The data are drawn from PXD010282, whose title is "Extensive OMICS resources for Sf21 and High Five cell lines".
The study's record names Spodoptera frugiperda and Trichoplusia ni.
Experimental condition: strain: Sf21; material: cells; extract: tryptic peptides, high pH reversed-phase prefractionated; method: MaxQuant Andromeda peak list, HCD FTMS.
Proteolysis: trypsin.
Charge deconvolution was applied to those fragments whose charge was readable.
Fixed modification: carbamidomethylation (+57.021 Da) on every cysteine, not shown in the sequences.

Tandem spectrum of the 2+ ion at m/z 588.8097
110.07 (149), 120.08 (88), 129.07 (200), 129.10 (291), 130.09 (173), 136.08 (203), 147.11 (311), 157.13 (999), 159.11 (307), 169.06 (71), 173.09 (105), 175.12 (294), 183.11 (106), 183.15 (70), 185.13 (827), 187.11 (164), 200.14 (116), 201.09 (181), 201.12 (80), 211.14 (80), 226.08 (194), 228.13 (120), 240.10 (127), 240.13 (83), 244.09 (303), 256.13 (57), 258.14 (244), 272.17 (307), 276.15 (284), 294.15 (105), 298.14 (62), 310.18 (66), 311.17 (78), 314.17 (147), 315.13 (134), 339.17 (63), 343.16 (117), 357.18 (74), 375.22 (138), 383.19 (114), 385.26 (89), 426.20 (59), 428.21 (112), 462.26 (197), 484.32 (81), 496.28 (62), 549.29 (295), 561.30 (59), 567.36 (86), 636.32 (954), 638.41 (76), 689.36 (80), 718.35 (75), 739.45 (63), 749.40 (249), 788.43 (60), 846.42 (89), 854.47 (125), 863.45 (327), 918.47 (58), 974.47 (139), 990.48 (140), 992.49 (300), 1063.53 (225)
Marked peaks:
  147.11 y1 +K
  276.15 y2 +E
  375.22 y3 +V
  462.26 y4 +S
  549.29 y5 +S
  636.32 y6 +S
  749.40 y7 +I
  863.45 y8 +N
  992.49 y9 +E
  1063.53 y10 +A
  185.13 b2 +LA
  314.17 b3 +E
  428.21 b4 +N
  129.10 y1-18
  130.09 y1-17
  258.14 y2-18
  846.42 y8-17
  974.47 y9-18
  157.13 a2
  159.11 int. SV-28
  173.09 int. AE-28
  183.11 int. IS-18
  187.11 int. SV
  200.14 int. NI-28
  201.09 int. AE
  201.12 int. IS
  226.08 int. EN-18
  228.13 int. NI
  244.09 int. EN
  315.13 int. AEN
  339.17 int. ENI-18
  357.18 int. ENI
Peptide call: LAENISSSVEK
ID confidence: confident
Chemical formula: C49H85N13O20 | Theoretical neutral mass: 1175.6034 Da | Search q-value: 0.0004